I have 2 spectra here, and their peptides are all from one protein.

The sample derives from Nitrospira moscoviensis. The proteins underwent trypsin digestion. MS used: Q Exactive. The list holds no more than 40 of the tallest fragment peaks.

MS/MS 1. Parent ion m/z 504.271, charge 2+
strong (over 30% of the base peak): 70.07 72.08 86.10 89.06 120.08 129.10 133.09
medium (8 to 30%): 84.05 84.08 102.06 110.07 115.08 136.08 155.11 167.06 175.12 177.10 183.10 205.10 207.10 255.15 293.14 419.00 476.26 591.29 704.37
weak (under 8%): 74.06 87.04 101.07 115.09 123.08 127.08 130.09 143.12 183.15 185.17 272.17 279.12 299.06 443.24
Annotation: 70.07 = immonium P, 72.08 = immonium V, 86.10 = immonium L/I, 120.08 = immonium F, 175.12 = y1, 177.10 = a2, 205.10 = b2, 255.15 = y2-NH3, 272.17 = y2, 476.26 = y4, 591.29 = y5, 704.37 = y6
Peptide call: GFVLDGFPR
Probability correct: 99%
Alternatives: -

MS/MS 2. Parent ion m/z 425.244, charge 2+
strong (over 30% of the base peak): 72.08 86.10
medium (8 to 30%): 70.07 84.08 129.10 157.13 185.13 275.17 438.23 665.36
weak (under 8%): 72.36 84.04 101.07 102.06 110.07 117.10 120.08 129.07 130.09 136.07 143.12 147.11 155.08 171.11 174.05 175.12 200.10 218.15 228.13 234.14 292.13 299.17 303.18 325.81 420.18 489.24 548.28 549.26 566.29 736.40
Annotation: 72.08 = immonium V, 84.04 = immonium Q-NH3, 84.08 = immonium K-NH3, 86.10 = immonium L/I, 101.07 = immonium Q, 129.07 = internal-GA, 129.10 = y1-H2O, 130.09 = y1-NH3, 136.07 = immonium Y, 143.12 = internal-AV-CO, 147.11 = y1, 157.13 = a2, 171.11 = internal-AV, 185.13 = b2, 218.15 = y2, 228.13 = internal-VQ, 275.17 = y3, 292.13 = internal-QY, 299.17 = internal-AVQ, 420.18 = internal-QYGA, 438.23 = y4, 549.26 = y5-NH3, 566.29 = y5, 665.36 = y6, 736.40 = y7
Peptide call: LAVQYGAK
Probability correct: 99%
Alternatives: -

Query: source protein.
Adenylate kinase (adk, A0A0K2G9N7).

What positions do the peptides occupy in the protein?
LAVQYGAK (20-27), GFVLDGFPR (80-88).

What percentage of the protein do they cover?
Sequence coverage: 17/218 residues, 8%.